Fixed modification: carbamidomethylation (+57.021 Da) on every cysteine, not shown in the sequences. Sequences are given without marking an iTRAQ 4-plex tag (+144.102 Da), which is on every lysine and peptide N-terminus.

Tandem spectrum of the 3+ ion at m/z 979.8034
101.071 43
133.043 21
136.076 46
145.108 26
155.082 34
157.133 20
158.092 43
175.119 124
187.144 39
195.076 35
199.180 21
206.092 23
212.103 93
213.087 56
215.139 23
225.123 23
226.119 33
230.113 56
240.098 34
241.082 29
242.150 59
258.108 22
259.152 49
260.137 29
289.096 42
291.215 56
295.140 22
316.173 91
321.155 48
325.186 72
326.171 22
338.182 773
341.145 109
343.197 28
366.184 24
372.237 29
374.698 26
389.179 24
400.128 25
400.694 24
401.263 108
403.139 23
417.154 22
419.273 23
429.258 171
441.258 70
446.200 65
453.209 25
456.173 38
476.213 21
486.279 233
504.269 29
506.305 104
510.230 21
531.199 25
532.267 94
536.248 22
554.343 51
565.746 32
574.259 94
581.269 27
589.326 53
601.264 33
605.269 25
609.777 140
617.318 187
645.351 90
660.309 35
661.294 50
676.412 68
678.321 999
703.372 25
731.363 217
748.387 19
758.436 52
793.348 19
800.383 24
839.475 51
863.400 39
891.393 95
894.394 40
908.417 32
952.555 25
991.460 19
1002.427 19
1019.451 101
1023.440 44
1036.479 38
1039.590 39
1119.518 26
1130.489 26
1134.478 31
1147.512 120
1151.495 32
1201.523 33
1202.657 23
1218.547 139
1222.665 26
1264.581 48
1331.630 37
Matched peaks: y1 (175.12); y2 (338.18); y3 (453.21); y5 (581.27); y6 (678.32); y7 (793.35); y8 (894.39); y9 (1023.44); y10 (1151.50); y11 (1264.58); b2 (316.17); b3 (429.26); b4 (486.28); b5 (617.32); b6 (731.36); b7 (891.39); b8 (1019.45); b9 (1147.51); b10 (1218.55); b11 (1331.63); y1-NH3 (158.09); y2-NH3 (321.16); y6-H2O (660.31); y6-NH3 (661.29); y10-NH3 (1134.48); b8-NH3 (1002.43); b9-NH3 (1130.49); b10-NH3 (1201.52); a3 (401.26); a5 (589.33); a6 (703.37); a7 (863.40); a8 (991.46); a9 (1119.52); internal PG (155.08); internal TL-CO (187.14); internal QT-H2O (212.10); internal DP (213.09); internal TL (215.14); internal PGA (226.12); internal QT (230.11); internal QE-H2O (240.10); internal LQ (242.15); internal QE (258.11); internal CQ (289.10); internal LQT-H2O (325.19); internal DPGA (341.15); internal LQT (343.20); internal NCQ (403.14); internal CQQ (417.15); internal NCQQ (531.20); imm. Q (101.07); imm. C(cam) (133.04); imm. Y (136.08); intact tag (145.11)
Putative peptide: GNLGMNCQQALQTLIQETDPGADYR (confidence 99%)
Modified residues: only the fixed ones; Elemental formula: C119[13C]3H197N36[15N]O43S2; Monoisotopic mass: 2936.3878 Da; Precursor mass error: +0.2 ppm; Matched intensity: 73%; Cleavages seen: 20 of 24; Organism: Mus musculus

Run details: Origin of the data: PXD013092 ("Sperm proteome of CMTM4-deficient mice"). Sample source (organism): Mus musculus. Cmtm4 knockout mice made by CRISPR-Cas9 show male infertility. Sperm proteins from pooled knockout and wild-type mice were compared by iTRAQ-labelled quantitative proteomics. Pooled sperm proteins reduced with DTT, alkylated with iodoacetamide, trypsin digested overnight, iTRAQ labelled; analysed on a Q Exactive. Sample conditions: material: sperm; itraq mix: Cmtm4 knockout and wild type. The proteins were cleaved with trypsin. Data were collected on Q Exactive.